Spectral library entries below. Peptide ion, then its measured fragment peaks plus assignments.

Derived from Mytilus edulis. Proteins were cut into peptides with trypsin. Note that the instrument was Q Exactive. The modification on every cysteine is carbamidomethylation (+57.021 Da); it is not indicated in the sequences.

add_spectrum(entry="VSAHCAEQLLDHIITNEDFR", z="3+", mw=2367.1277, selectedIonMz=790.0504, mass_to_charge=np.array([175.119, 183.112, 187.107, 200.139, 201.123, 202.082, 223.154, 244.165, 268.165, 270.107, 273.118, 282.180, 288.203, 315.166, 322.187, 358.209, 366.175, 367.208, 369.212, 370.170, 395.203, 397.208, 466.230, 472.249, 483.254, 501.264, 526.248, 619.321, 625.319, 667.320, 680.296, 681.315, 704.335, 739.350, 755.310, 756.378, 781.345, 827.082, 827.406, 848.408, 869.463, 871.472, 883.372, 894.429, 941.513, 967.422, 987.459, 987.977, 996.456, 1007.513, 1106.567, 1108.572, 1109.538, 1138.543, 1144.577, 1160.602, 1220.609, 1221.607, 1224.573, 1240.110, 1259.600, 1334.688, 1372.686, 1386.741]), intensity=np.array([25, 13, 11, 11, 17, 22, 11, 15, 14, 13, 11, 10, 22, 13, 100, 10, 16, 15, 14, 11, 10, 17, 11, 14, 12, 11, 15, 26, 11, 12, 12, 28, 10, 14, 11, 40, 49, 14, 18, 16, 17, 13, 23, 96, 10, 16, 17, 18, 15, 47, 21, 12, 21, 10, 25, 14, 10, 21, 41, 12, 21, 19, 16, 10]), ann=["y1", "", "b2", "", "", "", "", "", "", "", "", "", "", "", "y2", "", "internal LDH", "a4", "", "", "b4", "", "", "", "", "", "", "", "", "", "y5", "b12++", "y17+++", "", "b7", "", "y6", "", "", "", "", "", "b8", "y7", "", "", "", "", "b9", "y8", "", "", "b10", "", "y9", "", "", "", "b11", "", "y10", "", "y11", ""])
Confidence: 0.99

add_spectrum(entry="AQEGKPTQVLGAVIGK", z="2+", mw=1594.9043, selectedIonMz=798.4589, mass_to_charge=np.array([110.071, 110.989, 115.419, 119.081, 120.080, 123.283, 129.095, 129.102, 130.086, 136.075, 138.054, 141.102, 143.117, 147.112, 171.075, 175.118, 183.076, 186.123, 187.072, 197.128, 200.102, 200.139, 201.123, 204.133, 226.117, 228.133, 260.207, 262.083, 309.154, 315.164, 317.218, 327.164, 329.142, 341.218, 412.156, 426.233, 544.342, 546.792, 657.426, 667.375, 684.143, 695.368, 758.283, 765.913, 766.450, 811.427, 939.484, 968.675, 1000.535, 1082.653, 1180.631, 1267.783, 1279.679, 1280.714]), intensity=np.array([11, 4, 4, 4, 5, 4, 4, 86, 7, 26, 3, 4, 6, 26, 6, 14, 11, 26, 6, 6, 38, 10, 7, 44, 6, 8, 5, 9, 10, 10, 25, 7, 11, 11, 8, 8, 24, 7, 10, 32, 8, 8, 10, 9, 25, 11, 24, 8, 12, 100, 33, 9, 29, 10]), ann=["", "", "", "", "", "", "", "y1-H2O", "y1-NH3", "", "", "", "", "y1", "", "", "b2-NH3", "y2-H2O", "internal EG", "", "b2", "internal QV-CO", "", "y2", "", "internal QV", "", "", "internal PTQ-H2O", "internal EGK", "y3", "internal PTQ", "b3", "internal QVL", "", "internal PTQV", "y6", "", "y7", "", "", "", "", "", "", "", "b9", "", "", "y11", "b12", "", "", ""])
Confidence: 0.99

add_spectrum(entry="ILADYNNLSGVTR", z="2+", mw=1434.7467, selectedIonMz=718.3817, mass_to_charge=np.array([110.071, 120.081, 129.102, 133.043, 136.076, 147.112, 155.117, 158.092, 159.091, 161.038, 175.119, 183.113, 185.164, 199.180, 201.104, 201.122, 227.175, 229.098, 229.119, 246.126, 251.102, 257.161, 274.122, 274.186, 276.166, 278.113, 300.155, 345.195, 373.190, 421.253, 432.256, 492.291, 519.288, 591.360, 632.370, 706.394, 746.416, 755.366, 763.409, 820.430, 843.427, 854.368, 860.458, 871.422, 917.444, 934.472, 1006.496, 1023.519, 1028.467, 1045.503, 1046.500, 1047.485, 1054.513, 1063.515, 1121.524, 1138.547, 1145.542, 1162.582, 1173.557, 1191.555, 1192.548, 1209.583, 1275.673, 1322.668]), intensity=np.array([13, 4, 8, 13, 21, 5, 10, 2, 8, 5, 20, 8, 2, 49, 4, 4, 27, 6, 3, 100, 5, 3, 47, 14, 4, 2, 9, 6, 18, 4, 10, 10, 24, 28, 11, 2, 18, 2, 8, 25, 9, 5, 30, 2, 8, 33, 3, 32, 4, 9, 11, 3, 5, 50, 2, 33, 2, 44, 2, 2, 6, 67, 2, 8]), ann=["", "", "", "", "immonium Y", "", "", "y1-NH3", "", "", "y1", "internal LS-H2O", "", "a2", "", "internal LS", "b2", "", "", "", "", "", "", "", "y2", "internal YN", "internal LAD", "", "", "", "y4", "", "y5", "", "y6", "", "y7", "", "", "", "y8-NH3", "", "y8", "", "", "", "y9-NH3", "y9", "", "", "", "", "", "", "y10-NH3", "y10", "", "", "", "", "y11-NH3", "y11", "", "y12"])
Confidence: 0.99